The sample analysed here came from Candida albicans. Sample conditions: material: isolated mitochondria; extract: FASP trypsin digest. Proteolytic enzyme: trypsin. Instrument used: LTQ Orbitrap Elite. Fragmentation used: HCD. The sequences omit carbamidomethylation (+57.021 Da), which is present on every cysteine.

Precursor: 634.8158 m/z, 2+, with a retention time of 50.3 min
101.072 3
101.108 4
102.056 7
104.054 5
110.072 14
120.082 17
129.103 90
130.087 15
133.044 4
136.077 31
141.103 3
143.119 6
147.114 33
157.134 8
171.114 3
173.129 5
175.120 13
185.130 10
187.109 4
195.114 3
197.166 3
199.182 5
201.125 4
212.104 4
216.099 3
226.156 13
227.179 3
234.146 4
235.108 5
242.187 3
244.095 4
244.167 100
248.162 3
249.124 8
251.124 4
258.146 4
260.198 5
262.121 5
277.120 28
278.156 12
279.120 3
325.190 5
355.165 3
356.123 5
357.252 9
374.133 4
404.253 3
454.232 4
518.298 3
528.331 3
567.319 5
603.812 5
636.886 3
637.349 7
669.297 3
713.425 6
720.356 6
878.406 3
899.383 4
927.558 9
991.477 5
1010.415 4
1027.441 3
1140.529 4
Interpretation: KLQTEFEDMK (very high, 99%)
Mods: none; Calculated mass: 1267.6118 Da; Precursor mass error: +4.1 ppm; Share of listed intensity explained: 35%; Protein's organism: Candida albicans; Residues the ladder does not order: T4-E5, F6-D8
Assigned peaks: [(101.072, "imm(Q)"), (101.108, "a1"), (102.056, "imm(E)"), (104.054, "imm(M)"), (120.082, "imm(F)"), (129.103, "y1-H2O"), (130.087, "y1-NH3"), (147.114, "y1"), (242.187, "b2"), (278.156, "y2"), (669.297, "y5"), (899.383, "y7"), (991.477, "b8"), (1010.415, "y8-NH3"), (1027.441, "y8"), (1140.529, "y9")]